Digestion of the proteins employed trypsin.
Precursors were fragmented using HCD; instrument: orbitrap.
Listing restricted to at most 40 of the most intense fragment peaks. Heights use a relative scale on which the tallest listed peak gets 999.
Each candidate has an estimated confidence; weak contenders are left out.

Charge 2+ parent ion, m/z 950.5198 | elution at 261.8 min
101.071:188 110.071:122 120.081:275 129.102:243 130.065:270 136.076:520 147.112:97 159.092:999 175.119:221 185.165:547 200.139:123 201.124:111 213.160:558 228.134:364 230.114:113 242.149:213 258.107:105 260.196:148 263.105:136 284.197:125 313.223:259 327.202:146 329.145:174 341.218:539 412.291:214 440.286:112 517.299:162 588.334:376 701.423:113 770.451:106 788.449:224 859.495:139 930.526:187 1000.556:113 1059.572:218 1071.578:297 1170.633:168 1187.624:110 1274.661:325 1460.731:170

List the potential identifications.
VLAGVWSQEAASIAQEIK
Match confidence: near certain, 99%

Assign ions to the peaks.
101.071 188 imm. Q
110.071 122 unknown
120.081 275 unknown
129.102 243 y1-H2O
130.065 270 unknown
136.076 520 unknown
147.112 97 y1
159.092 999 imm. W
175.119 221 unknown
185.165 547 a2
200.139 123 unknown
201.124 111 internal-SI
213.160 558 b2
228.134 364 internal-AGV
230.114 113 internal-AAS
242.149 213 internal-LAG
258.107 105 internal-QE
260.196 148 y2
263.105 136 unknown
284.197 125 b3
313.223 259 a4
327.202 146 unknown
329.145 174 internal-QEA
341.218 539 b4
412.291 214 a5
440.286 112 b5
517.299 162 y4
588.334 376 y5
701.423 113 y6
770.451 106 y7-H2O
788.449 224 y7
859.495 139 y8
930.526 187 y9
1000.556 113 unknown
1059.572 218 y10
1071.578 297 unknown
1170.633 168 unknown
1187.624 110 y11
1274.661 325 y12
1460.731 170 y13

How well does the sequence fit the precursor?
Computed m/z 950.5124, giving +7.8 ppm error.

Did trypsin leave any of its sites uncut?
None were missed.